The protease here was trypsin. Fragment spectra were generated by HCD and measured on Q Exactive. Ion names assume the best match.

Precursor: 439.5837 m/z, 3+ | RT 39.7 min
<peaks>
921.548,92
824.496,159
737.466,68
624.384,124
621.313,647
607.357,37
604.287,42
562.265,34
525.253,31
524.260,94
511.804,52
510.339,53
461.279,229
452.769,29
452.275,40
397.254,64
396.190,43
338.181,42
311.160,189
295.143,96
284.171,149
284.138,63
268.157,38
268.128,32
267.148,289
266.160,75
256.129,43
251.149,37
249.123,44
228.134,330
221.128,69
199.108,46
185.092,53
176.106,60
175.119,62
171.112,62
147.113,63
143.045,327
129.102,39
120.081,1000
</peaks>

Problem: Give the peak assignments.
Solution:
ion	m/z
imm(F)	120.081
y1-H2O	129.102
y1	147.113
TP-CO internal	171.112
PS internal	185.092
TP internal	199.108
FT-CO internal	221.128
IN internal	228.134
FT internal	249.123
LH internal	251.149
y2-H2O	266.160
a2	267.148
y2	284.171
b2	295.143
b3	396.190
y3	397.254
y8-H2O 2+	452.275
y8-NH3 2+	452.769
y8 2+	461.279
y4	510.339
y9 2+	511.804
b5-H2O	562.265
y5-NH3	607.357
y5	624.384
y6	737.466
y7	824.496
y8	921.548

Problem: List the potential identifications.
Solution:
1) FFTPSINLLHK, secure, 99%